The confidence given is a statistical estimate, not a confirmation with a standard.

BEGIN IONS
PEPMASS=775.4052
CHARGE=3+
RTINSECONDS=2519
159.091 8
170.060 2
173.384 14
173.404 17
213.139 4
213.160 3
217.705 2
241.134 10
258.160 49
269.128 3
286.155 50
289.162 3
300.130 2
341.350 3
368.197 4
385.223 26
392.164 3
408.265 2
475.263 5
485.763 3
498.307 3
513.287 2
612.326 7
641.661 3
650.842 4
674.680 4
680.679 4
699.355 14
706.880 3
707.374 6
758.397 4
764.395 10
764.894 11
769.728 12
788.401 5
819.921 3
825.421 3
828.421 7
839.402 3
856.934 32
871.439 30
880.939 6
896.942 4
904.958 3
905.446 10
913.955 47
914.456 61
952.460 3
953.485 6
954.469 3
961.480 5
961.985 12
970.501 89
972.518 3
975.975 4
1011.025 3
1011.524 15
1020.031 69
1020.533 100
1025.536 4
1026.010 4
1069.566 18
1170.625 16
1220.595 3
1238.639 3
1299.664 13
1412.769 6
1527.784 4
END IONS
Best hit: WVVLNGQDLETVVTASHSVNR - very strong, 99%
Modifications: none
Elemental formula: C101H162N30O33
Calculated mass: 2323.1921 Da
Precursor error: +0.7 ppm
Bond coverage: 16 of 20
From protein: Uncharacterized protein (FEAC_22180, A0A0D8FSU3)
Species: Ferrimicrobium acidiphilum
Assignments:
  1020.53 y(19)^2 iso1
  970.50 y(9)
  1020.03 y(19)^2
  914.46 y(17)^2 iso1
  286.16 b(2)
  258.16 a(2)
  913.96 y(17)^2
  856.93 y(16)^2
  871.44 y(8)
  385.22 b(3)
  1069.57 y(10)
  1170.63 y(11)
  1011.52 y(19)-NH3^2
  699.36 y(6)
  1299.66 y(12)
  769.73 p-NH3^3
  961.99 y(18)-NH3^2
  764.89 y(14)^2 iso1
  764.40 y(14)^2
  905.45 y(17)-NH3^2
  159.09 imm(W)
  612.33 y(5)
  828.42 y(15)^2
  953.49 y(9)-NH3
  475.26 y(4)
  1527.78 y(14)
  1025.54 b(9)
  706.88 y(13)^2
  485.76 y(9)^2
  904.96 y(17)-H2O^2
  498.31 b(4)
  1011.03 y(19)-H2O^2
  289.16 y(2)
  213.16 internal VL
  300.13 internal NGQ

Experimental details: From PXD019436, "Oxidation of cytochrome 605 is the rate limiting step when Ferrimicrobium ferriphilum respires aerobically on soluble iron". The sample was sourced from Ferrimicrobium acidiphilum DSM 19497. Sample details: run type: fraction series; strain: DSM 19497; material: cells; fraction: basic reverse phase fraction 02. Digestion was done with trypsin. Acquisition: HCD on Orbitrap Fusion.